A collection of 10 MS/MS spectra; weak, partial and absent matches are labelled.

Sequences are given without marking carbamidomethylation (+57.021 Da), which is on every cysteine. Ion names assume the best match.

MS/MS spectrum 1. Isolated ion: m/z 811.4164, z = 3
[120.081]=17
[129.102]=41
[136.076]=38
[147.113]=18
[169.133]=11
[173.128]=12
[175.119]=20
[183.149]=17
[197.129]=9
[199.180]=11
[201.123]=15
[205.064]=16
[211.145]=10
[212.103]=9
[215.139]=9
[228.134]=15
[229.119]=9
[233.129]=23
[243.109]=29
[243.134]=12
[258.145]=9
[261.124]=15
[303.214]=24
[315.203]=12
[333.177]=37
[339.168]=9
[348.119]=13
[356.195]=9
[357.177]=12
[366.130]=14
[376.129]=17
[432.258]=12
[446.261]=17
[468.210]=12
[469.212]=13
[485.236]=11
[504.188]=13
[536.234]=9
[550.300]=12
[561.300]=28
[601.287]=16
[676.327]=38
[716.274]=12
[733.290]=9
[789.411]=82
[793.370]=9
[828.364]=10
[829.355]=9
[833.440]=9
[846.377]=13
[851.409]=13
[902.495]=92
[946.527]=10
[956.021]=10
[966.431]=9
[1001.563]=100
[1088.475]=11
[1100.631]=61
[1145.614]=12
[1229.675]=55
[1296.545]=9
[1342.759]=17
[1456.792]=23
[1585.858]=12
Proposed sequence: unidentified

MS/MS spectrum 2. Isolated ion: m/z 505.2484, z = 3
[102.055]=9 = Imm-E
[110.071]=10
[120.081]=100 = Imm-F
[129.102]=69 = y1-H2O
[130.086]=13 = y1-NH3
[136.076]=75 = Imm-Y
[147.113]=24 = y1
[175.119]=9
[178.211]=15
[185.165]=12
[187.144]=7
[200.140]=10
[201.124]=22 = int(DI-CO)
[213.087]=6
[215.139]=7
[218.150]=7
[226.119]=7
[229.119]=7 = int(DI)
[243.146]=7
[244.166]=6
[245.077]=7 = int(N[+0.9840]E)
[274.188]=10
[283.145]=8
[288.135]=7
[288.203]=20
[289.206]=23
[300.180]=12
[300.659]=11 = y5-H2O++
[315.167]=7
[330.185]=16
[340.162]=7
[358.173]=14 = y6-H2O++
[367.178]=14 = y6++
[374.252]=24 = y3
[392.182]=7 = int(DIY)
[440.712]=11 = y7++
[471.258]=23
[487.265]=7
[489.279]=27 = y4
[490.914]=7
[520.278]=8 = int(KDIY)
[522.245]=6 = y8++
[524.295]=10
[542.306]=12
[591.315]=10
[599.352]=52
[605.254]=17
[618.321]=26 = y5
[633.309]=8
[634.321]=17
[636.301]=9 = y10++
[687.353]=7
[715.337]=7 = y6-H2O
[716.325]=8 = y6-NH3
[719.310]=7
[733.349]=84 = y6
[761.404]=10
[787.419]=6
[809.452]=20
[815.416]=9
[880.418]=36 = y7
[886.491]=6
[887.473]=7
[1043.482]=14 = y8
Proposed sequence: [+42.0106]-AKDIYFN[+0.9840]EDARK as its M+1 isotope
How sure: 0.98
Not ruled out: none
Bond coverage: 8 of 11

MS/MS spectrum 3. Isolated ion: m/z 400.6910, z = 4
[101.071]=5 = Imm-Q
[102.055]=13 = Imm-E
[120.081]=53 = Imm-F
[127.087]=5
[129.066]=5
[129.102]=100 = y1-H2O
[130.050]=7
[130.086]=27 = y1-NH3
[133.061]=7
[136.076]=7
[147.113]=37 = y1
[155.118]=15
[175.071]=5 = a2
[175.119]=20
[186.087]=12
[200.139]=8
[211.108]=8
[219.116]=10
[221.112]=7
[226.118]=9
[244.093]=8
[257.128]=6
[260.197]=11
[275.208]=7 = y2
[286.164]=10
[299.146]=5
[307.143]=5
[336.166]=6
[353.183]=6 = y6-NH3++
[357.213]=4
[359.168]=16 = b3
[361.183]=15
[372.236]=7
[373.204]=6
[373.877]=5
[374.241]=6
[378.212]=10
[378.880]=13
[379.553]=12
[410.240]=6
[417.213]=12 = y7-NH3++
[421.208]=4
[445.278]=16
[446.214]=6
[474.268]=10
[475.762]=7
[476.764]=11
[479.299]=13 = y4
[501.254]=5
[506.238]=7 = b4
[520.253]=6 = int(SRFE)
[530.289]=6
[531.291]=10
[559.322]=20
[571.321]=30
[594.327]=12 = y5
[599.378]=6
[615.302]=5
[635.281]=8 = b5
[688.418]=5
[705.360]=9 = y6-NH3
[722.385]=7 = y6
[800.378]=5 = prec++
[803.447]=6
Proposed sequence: DSRFEN[+0.9840]QQDGFKK
How sure: 0.80
Not ruled out: DSRFENQ[+0.9840]QDGFKK (prob. 0.10); DSRFENQQDGFKK as its M+1 isotope (prob. 0.05)

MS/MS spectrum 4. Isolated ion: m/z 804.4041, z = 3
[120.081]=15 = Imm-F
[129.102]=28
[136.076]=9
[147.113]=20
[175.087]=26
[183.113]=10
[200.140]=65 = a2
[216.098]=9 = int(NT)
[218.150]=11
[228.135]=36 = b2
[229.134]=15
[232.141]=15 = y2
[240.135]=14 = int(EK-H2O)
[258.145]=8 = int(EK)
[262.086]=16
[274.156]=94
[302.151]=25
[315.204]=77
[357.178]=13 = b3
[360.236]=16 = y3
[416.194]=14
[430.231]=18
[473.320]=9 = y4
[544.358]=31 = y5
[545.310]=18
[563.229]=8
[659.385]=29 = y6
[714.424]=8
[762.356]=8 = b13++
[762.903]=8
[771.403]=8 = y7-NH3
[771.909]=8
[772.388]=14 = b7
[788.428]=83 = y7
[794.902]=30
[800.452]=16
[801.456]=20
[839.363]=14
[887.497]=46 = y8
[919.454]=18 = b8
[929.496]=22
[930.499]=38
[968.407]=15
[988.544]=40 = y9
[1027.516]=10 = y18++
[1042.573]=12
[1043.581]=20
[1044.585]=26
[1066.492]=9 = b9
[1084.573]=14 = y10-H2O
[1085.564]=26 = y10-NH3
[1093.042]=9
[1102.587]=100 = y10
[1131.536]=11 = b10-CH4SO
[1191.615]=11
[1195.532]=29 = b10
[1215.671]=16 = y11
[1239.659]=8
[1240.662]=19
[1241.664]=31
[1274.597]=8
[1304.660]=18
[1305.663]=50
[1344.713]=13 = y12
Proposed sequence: NIEKGTEFM[+15.9949]EINTVEDAIKGR as its M+1 isotope
How sure: 0.99
Not ruled out: none
Bond coverage: 15 of 20

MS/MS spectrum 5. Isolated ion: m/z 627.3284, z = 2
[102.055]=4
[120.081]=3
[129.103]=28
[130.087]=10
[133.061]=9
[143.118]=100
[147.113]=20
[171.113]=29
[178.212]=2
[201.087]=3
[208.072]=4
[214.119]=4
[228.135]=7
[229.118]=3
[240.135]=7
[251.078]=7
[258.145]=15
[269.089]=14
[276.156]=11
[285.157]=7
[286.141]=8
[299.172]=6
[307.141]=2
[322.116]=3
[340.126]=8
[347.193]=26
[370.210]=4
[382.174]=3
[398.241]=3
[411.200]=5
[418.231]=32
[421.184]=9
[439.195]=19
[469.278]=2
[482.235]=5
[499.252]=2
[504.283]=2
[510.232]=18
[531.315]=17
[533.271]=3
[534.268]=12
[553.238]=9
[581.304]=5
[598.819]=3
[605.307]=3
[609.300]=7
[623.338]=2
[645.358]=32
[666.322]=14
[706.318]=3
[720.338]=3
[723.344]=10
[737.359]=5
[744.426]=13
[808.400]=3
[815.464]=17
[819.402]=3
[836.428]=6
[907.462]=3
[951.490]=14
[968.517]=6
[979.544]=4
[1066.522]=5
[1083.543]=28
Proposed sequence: no confident match

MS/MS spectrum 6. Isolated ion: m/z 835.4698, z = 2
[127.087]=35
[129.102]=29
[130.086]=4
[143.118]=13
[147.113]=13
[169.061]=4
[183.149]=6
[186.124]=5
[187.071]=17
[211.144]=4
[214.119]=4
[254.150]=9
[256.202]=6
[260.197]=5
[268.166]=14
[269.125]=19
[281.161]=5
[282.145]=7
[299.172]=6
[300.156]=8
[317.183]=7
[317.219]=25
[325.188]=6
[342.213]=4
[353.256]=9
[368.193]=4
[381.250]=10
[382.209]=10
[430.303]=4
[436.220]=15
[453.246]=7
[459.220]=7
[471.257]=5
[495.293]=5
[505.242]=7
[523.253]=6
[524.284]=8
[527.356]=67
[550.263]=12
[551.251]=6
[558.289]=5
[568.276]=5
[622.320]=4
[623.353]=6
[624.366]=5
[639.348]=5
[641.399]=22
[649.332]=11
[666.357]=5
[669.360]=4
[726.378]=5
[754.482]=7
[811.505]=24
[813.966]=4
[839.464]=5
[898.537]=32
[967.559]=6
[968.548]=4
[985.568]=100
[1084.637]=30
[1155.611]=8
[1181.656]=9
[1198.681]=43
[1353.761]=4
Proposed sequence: unknown

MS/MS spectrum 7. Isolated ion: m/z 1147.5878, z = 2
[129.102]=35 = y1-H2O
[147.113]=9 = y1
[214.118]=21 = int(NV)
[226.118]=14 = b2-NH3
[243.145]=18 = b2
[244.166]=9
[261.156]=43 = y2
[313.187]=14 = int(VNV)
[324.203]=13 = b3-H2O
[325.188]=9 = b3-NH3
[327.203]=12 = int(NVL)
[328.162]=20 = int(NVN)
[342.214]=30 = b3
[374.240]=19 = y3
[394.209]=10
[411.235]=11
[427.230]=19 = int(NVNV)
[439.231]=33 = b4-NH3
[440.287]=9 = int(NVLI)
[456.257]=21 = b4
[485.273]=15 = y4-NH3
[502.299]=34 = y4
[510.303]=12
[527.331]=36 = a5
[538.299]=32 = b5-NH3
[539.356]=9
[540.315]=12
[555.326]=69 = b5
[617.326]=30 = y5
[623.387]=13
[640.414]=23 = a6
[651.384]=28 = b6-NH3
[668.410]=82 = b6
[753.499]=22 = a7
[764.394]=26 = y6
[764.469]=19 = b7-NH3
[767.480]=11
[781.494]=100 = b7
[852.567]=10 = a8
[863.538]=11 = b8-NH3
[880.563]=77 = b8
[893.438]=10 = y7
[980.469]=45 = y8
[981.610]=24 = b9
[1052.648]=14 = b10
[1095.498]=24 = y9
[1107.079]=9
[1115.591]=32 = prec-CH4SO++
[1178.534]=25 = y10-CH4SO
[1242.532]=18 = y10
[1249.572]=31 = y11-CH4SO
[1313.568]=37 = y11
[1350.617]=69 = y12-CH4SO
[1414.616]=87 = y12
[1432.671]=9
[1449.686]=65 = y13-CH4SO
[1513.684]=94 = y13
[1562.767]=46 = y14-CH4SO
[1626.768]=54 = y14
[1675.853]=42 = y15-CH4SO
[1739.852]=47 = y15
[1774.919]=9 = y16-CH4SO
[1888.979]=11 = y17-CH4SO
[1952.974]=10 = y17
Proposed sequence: KNVNVLIVTAM[+15.9949]DSEFDQINK
How sure: 0.99
Not ruled out: none
Bond coverage: 18 of 19

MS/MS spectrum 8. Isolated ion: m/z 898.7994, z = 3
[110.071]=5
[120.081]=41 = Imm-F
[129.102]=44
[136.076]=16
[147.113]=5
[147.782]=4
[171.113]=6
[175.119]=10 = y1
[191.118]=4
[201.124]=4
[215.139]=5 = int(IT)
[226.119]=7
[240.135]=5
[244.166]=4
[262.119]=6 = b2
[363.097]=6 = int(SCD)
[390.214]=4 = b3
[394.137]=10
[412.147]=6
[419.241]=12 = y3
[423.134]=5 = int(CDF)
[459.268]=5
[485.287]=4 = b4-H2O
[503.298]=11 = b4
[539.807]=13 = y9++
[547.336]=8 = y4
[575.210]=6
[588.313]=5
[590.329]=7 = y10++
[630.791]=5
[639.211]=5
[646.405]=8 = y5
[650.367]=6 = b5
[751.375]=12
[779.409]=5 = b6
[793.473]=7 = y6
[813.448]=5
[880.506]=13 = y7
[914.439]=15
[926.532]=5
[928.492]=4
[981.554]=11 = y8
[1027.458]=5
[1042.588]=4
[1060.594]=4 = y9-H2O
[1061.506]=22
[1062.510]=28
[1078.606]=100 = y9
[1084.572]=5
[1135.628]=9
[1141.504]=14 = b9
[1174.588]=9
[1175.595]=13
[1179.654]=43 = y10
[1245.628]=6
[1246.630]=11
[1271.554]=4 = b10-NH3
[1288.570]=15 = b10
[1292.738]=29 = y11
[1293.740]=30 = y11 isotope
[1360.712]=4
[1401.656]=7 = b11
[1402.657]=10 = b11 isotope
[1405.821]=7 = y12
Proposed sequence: FNKLFESCDFIITPTSFVKPFR as its M+1 isotope
How sure: 0.99
Not ruled out: none
Bond coverage: 17 of 21

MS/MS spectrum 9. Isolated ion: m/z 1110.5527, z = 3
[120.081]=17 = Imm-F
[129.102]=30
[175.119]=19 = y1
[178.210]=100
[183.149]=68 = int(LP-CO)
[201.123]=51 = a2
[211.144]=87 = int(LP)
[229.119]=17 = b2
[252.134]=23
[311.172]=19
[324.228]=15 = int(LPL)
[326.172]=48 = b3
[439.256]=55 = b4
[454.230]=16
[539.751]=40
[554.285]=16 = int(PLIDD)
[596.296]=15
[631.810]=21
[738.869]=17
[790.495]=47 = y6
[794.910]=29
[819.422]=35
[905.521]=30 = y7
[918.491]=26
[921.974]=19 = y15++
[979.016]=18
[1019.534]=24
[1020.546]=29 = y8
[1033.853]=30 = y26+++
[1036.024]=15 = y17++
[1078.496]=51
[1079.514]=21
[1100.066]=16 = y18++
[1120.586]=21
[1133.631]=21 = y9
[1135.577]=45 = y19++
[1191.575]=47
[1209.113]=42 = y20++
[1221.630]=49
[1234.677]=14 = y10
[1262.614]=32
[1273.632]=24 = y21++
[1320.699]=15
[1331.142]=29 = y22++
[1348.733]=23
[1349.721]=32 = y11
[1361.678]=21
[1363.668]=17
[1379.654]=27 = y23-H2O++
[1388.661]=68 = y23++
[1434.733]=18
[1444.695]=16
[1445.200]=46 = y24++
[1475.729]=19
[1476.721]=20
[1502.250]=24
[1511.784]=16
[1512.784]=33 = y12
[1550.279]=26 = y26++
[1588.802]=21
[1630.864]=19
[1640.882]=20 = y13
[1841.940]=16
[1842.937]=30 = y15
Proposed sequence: DLPLIDDEFAQDISDKYN[+0.9840]TLDDLKNFIR as its M+2 isotope
How sure: 0.99
Not ruled out: none
Bond coverage: 20 of 27

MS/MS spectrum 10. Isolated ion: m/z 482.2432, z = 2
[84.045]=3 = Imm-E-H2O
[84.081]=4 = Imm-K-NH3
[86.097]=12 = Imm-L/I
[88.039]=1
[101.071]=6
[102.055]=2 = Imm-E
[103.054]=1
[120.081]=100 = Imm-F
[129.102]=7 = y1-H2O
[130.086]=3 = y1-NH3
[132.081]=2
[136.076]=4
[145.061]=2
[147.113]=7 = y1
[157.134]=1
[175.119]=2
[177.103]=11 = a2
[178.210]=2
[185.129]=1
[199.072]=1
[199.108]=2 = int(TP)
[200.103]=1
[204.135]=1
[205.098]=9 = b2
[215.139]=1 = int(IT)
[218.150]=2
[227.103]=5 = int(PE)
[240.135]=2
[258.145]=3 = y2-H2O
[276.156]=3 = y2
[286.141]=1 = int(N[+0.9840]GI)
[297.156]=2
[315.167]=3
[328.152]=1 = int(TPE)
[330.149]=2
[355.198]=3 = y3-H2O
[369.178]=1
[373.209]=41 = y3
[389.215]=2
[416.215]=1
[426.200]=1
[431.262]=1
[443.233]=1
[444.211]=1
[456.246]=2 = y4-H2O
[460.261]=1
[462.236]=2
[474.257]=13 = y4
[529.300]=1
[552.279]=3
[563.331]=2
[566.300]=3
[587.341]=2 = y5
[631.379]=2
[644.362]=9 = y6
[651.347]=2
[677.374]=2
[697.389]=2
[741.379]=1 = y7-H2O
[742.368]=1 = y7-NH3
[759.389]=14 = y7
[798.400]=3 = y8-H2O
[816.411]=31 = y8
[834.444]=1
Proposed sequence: FGN[+0.9840]GITPEK
How sure: 0.99
Not ruled out: none
Bond coverage: 8 of 8

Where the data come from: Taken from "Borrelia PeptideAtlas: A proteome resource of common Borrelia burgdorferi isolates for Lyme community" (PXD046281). Derived from Borreliella burgdorferi.